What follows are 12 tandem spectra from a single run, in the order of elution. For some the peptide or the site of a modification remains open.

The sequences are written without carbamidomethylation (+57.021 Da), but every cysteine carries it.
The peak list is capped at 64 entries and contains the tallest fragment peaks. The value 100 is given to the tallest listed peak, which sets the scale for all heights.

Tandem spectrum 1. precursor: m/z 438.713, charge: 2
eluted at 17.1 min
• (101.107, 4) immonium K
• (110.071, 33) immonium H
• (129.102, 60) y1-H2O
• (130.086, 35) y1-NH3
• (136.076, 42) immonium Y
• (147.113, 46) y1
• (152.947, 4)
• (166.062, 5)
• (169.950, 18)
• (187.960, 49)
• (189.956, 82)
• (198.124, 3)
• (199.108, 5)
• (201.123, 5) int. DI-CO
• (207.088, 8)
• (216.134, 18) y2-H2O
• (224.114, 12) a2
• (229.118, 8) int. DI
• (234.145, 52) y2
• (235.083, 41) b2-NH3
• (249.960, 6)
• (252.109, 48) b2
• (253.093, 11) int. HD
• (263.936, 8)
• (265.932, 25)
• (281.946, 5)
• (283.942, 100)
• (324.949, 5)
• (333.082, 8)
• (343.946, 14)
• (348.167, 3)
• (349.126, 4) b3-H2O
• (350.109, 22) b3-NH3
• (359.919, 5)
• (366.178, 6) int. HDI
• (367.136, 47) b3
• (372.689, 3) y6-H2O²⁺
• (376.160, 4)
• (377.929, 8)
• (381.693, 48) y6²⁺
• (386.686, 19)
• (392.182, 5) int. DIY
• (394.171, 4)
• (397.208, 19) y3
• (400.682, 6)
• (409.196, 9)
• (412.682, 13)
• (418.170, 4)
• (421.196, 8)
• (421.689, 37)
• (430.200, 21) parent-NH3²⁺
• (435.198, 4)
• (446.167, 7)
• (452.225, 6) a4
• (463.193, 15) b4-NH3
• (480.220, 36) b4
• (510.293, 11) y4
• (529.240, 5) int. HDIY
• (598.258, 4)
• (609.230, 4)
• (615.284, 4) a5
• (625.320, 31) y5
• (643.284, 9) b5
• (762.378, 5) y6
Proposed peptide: NHDIYSK
Estimated confidence: firm, 99%
Theoretical neutral mass: 875.4137 Da

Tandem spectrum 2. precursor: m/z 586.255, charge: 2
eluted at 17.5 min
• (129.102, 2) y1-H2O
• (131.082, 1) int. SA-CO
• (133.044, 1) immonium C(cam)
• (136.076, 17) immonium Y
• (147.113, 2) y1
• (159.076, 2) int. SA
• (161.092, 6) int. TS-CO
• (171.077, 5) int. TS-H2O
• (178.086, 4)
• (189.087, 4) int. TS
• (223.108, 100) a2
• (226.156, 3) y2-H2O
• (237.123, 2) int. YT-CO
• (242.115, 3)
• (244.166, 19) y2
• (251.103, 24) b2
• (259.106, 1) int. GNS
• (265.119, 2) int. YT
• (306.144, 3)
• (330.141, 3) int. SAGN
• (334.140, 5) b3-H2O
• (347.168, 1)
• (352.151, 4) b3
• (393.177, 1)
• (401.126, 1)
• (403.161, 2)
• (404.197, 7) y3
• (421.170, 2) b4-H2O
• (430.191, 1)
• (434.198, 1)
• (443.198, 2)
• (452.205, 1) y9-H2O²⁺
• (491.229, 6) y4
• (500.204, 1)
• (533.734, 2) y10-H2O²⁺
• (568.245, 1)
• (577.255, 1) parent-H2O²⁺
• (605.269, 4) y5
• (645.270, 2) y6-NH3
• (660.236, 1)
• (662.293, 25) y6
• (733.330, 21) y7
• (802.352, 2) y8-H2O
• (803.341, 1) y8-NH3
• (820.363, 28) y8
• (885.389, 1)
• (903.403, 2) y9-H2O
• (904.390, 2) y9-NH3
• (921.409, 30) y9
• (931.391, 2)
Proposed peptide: SYTSAGNSCPK
Estimated confidence: firm, 99%
Theoretical neutral mass: 1170.4975 Da

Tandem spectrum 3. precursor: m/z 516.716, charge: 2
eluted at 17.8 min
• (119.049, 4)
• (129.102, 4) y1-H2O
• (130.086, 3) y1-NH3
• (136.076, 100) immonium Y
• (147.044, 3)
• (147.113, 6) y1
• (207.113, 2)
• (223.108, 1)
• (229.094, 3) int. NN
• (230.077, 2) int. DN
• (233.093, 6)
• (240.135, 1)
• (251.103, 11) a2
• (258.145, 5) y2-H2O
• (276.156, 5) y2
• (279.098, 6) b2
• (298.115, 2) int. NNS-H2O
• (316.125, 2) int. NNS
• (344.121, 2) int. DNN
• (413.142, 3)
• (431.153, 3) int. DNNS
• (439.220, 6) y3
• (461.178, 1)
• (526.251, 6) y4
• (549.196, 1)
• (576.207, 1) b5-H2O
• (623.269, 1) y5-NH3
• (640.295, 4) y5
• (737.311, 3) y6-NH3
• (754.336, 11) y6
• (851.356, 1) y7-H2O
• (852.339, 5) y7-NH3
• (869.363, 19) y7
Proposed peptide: YDNNSYEK
Estimated confidence: firm, 99%
Theoretical neutral mass: 1031.4196 Da

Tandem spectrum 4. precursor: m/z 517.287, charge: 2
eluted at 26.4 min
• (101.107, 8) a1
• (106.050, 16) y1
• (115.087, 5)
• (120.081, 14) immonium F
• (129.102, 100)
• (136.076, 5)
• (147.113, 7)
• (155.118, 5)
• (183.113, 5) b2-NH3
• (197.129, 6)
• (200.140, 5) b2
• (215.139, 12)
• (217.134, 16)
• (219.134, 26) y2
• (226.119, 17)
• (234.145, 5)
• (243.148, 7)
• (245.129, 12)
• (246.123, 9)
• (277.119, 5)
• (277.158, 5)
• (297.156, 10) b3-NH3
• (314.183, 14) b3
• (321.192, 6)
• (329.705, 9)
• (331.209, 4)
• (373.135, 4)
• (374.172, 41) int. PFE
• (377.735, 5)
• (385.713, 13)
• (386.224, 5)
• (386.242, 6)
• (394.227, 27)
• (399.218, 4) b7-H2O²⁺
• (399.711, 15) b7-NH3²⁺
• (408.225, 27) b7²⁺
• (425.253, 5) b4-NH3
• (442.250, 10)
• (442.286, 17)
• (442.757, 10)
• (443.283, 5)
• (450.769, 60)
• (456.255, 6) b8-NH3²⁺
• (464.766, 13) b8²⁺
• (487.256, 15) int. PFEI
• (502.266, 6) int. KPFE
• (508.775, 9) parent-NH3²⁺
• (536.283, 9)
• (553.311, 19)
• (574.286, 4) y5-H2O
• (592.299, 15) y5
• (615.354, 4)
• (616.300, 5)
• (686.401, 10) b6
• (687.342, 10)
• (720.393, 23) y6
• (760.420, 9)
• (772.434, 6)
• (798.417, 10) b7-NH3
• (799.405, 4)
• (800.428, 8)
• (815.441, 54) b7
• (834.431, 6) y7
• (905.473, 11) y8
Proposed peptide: KANKPFEIS
Estimated confidence: firm, 99%
Theoretical neutral mass: 1032.5604 Da

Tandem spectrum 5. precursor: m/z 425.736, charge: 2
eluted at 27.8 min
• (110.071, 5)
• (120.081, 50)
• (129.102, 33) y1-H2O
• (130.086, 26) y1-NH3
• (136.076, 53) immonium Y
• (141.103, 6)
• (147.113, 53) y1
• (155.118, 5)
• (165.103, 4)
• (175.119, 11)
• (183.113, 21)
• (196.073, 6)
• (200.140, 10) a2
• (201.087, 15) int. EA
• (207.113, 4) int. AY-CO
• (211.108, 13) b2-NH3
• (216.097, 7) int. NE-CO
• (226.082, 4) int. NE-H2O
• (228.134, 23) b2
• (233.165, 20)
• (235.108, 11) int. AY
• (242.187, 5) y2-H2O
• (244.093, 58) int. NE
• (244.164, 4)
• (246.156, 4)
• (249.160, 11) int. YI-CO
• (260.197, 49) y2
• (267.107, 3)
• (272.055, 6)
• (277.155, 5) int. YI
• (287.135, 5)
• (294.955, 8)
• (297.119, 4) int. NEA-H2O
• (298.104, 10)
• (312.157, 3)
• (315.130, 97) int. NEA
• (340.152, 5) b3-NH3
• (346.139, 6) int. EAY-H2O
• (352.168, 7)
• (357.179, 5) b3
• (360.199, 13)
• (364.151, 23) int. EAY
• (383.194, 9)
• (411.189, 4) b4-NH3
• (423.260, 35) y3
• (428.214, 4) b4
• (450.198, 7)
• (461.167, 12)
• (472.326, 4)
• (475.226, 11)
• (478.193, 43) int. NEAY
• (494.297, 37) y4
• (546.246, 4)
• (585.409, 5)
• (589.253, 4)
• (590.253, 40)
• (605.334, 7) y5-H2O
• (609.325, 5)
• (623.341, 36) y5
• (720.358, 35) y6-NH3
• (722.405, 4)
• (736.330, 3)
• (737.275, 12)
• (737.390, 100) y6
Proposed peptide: INEAYIK
Estimated confidence: firm, 99%
Theoretical neutral mass: 849.4596 Da

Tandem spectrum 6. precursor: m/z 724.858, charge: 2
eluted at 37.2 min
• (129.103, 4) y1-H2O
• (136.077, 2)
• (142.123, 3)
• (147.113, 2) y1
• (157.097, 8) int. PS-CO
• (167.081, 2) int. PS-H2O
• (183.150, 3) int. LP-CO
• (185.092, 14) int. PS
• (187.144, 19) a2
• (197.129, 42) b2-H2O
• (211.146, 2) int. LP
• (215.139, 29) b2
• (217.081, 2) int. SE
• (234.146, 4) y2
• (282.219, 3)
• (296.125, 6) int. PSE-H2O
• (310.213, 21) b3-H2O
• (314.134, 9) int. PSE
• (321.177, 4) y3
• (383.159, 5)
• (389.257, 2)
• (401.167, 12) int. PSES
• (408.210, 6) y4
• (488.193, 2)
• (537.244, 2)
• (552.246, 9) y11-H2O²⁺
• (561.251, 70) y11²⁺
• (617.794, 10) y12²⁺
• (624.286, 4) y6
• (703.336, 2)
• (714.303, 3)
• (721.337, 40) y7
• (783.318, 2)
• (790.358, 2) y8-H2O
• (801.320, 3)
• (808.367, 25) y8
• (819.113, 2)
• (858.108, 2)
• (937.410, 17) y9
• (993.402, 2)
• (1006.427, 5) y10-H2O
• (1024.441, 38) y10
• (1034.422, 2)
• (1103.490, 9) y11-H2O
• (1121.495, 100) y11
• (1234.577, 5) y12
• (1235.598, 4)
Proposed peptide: LTLPSESPSESSSK
Estimated confidence: firm, 99%
Theoretical neutral mass: 1447.7042 Da

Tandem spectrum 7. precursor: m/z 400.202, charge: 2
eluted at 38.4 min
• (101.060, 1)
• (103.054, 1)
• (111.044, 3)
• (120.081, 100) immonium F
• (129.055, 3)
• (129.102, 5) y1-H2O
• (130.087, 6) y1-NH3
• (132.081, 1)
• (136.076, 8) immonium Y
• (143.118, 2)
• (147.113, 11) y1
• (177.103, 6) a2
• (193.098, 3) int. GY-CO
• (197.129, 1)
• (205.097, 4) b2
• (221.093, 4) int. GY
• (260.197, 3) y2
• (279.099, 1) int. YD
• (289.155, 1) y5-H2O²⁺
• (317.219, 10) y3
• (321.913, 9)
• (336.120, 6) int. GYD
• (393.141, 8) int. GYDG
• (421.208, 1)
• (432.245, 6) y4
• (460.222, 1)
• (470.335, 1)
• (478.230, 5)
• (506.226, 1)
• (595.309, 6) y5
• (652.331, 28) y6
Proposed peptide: FGYDGIK
Estimated confidence: firm, 99%
Theoretical neutral mass: 798.3912 Da

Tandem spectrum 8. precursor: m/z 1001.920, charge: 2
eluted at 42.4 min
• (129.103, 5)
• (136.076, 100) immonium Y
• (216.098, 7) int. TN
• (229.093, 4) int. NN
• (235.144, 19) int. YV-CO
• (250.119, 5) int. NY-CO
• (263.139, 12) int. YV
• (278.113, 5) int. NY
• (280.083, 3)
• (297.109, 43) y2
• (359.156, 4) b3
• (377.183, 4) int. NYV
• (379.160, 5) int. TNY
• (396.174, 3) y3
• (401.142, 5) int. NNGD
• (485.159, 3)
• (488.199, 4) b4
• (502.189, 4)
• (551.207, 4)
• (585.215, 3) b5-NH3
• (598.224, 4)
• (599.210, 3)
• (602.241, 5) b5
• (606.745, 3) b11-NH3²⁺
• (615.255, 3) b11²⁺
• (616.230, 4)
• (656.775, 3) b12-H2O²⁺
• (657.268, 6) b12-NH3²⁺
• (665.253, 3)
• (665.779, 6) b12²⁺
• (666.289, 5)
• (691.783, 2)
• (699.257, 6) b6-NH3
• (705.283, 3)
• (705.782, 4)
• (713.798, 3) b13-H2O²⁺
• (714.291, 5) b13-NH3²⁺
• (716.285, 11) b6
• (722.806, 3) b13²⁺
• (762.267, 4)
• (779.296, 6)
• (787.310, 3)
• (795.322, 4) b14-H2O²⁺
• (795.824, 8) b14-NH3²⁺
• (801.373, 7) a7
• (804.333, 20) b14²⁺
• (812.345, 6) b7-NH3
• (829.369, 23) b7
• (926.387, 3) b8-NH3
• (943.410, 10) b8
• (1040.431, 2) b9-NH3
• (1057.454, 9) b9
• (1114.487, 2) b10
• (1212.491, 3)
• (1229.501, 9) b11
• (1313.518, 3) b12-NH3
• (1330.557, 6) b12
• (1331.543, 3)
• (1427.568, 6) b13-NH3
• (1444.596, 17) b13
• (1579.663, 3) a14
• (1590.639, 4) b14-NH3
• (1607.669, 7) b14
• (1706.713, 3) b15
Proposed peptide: KDDENNINNGDTNYVYD
Estimated confidence: good, 90%
Theoretical neutral mass: 2001.8188 Da

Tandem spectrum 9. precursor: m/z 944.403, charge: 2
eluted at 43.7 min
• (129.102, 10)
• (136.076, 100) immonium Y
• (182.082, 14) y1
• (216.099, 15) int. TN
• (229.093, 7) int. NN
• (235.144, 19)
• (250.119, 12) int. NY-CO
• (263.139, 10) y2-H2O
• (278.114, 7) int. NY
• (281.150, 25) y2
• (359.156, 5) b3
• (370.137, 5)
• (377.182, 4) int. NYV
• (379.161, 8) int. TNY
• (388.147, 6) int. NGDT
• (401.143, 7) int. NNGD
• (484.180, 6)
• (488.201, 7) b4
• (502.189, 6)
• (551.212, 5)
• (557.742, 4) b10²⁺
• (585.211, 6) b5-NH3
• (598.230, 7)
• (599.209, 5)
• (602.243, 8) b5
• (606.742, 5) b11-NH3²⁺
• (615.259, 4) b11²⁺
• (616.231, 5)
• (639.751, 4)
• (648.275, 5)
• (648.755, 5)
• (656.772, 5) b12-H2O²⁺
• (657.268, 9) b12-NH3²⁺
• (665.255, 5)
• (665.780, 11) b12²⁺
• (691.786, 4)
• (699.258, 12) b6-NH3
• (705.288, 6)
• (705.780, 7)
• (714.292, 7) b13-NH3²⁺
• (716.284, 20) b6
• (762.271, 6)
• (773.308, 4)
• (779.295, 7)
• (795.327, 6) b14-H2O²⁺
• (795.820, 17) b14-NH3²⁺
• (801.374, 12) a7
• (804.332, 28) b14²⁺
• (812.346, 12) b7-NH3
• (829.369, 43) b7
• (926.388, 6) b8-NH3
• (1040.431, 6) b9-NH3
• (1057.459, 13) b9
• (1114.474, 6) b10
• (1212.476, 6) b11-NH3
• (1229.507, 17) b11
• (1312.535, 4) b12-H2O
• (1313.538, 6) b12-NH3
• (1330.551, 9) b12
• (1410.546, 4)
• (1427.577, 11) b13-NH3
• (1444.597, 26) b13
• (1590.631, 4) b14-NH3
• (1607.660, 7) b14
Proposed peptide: KDDENNINNGDTNYVY
Estimated confidence: firm, 99%
Theoretical neutral mass: 1886.7919 Da

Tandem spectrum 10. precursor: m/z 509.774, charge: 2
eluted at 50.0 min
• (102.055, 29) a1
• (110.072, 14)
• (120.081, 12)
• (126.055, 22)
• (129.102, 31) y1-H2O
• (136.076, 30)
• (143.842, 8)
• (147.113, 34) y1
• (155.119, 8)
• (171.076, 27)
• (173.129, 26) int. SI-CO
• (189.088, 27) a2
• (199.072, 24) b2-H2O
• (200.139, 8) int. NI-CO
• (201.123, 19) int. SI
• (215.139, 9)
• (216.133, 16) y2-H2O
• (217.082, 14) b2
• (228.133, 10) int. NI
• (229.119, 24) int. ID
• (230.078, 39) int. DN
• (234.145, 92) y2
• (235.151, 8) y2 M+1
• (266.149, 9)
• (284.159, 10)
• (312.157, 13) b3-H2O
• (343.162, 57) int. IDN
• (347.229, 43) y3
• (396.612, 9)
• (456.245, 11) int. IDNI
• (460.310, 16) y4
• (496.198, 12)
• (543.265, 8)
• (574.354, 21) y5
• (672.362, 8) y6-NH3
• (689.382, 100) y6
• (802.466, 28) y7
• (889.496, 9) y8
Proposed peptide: ESIDNILSK
Estimated confidence: firm, 99%
Theoretical neutral mass: 1017.5342 Da

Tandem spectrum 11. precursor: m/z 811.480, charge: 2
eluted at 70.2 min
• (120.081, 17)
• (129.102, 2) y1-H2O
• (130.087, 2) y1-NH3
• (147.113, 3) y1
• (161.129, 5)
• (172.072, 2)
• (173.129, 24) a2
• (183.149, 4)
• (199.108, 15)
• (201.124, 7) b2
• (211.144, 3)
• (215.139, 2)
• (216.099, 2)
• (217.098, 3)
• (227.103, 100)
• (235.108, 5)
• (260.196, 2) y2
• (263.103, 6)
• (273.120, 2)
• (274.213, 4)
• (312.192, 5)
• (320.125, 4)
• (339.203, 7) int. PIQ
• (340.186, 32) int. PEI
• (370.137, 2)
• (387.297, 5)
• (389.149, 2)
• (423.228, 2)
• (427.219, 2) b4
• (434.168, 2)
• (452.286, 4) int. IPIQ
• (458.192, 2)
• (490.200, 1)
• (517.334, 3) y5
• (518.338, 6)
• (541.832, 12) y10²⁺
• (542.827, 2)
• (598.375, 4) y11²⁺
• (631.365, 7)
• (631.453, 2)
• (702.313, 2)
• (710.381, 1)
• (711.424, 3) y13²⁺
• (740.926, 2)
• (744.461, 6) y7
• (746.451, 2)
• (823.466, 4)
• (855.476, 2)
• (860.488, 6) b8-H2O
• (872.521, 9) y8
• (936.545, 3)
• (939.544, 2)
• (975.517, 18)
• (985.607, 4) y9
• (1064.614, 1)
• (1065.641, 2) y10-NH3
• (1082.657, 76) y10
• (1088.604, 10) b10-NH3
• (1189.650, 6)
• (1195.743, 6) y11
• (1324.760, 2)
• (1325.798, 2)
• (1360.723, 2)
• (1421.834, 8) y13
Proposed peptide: TVPEIPIQINSGLLK
Estimated confidence: firm, 99%
Theoretical neutral mass: 1620.9451 Da

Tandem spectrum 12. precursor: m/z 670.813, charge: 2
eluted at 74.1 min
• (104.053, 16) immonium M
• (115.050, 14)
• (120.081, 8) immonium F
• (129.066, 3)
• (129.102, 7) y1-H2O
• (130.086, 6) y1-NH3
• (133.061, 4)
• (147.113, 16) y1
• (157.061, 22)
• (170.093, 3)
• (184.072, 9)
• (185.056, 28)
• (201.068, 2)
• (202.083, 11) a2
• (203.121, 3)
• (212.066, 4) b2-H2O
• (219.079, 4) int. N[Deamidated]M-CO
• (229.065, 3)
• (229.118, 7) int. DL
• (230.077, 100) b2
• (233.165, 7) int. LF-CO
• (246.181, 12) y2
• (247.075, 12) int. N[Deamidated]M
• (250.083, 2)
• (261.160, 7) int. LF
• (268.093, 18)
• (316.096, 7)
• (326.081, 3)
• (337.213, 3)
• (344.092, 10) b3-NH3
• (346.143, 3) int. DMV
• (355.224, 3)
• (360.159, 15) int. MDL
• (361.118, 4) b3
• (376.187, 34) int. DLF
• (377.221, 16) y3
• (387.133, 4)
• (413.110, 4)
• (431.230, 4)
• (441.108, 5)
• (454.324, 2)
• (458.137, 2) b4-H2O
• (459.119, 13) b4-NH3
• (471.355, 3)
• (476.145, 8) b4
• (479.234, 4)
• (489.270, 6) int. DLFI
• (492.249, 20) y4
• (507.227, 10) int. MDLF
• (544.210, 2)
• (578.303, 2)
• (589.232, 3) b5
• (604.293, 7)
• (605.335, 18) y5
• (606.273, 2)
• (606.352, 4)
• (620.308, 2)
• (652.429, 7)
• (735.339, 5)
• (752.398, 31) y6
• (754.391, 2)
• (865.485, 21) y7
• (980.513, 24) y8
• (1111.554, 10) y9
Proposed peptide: NN[Deamidated]MDLFIDMVK
Estimated confidence: fair, 65%
Also possible: N[Deamidated]NMDLFIDMVK (speculative, 35%)
Too few site-determining ions to place the modification firmly.

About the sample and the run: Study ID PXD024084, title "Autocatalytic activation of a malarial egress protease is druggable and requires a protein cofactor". Derived from Plasmodium falciparum 3D7. The study examines how the malaria parasite egress protease SERA6 is activated at egress. Internally HA-tagged SERA6 (SERA6-mTAP) was immunoprecipitated from schizonts sampled over the course of egress. Coomassie-stained gel bands were analysed by peptide mapping to define the processed SERA6 species and co-purifying proteins. The sample: material: schizonts (in human erythrocytes); extract: anti-HA immunoprecipitate, SDS-PAGE gel band; fraction: gel band B. The peptides come from proteins digested with trypsin. Measured on Orbitrap Fusion Lumos (HCD).